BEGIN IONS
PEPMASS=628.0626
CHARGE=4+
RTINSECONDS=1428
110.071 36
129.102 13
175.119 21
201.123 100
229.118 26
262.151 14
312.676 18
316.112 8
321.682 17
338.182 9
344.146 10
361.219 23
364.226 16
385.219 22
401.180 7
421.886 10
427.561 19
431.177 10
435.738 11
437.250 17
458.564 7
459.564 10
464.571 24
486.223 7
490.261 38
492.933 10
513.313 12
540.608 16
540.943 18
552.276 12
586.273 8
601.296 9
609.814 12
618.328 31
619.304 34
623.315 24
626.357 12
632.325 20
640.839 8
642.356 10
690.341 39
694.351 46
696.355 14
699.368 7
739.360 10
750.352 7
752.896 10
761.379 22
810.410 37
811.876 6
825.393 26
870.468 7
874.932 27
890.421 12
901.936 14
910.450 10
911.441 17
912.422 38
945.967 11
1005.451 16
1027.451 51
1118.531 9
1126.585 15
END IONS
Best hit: RIDKELDAANHQIDEAAEEVSR [low, 50%]; alternatively RIDKELDAANHQLDEAAEEVSR [low, 50%]
Observed mass: 2508.221 Da
Identified fragments, assuming the first: 690.341 is y6, 490.261 is y4, 810.410 is b14^2, 110.071 is Imm-H, 619.304 is y5, 874.932 is b15^2, 464.571 is b12^3, 623.315 is b11-18^2, 361.219 is y3, 385.219 is b3, 761.379 is y7, 175.119 is y1, 632.325 is b11^2, 312.676 is b5-18^2, 540.943 is b14^3 13C, 321.682 is b5^2, 1005.451 is y9, 540.608 is b14^3, 1126.585 is b10, 262.151 is y2, 696.355 is b12^2, 901.936 is b16-17^2, 513.313 is b4, 890.421 is y8, 945.967 is b17^2, 435.738 is b7^2, 421.886 is b11^3, 910.450 is b16^2, 752.896 is b13^2, 642.356 is b5, 1118.531 is y10, 338.182 is b9^3, 601.296 is y5-18, 316.112 is internal DEA, 486.223 is internal QIDE, 870.468 is b7, 811.876 is y15-17^2
Apparently also in the isolation window: DIDSMAADVYR (2+, m/z 628.29): 229.118 is b2, 344.146 is b3, 431.177 is b4, 437.250 is y3, 552.276 is y4, 694.351 is y6, 825.393 is y7, 912.422 is y8, 1027.451 is y9

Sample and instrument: Proteolysis was carried out with trypsin. Instrument of acquisition: Orbitrap Astral.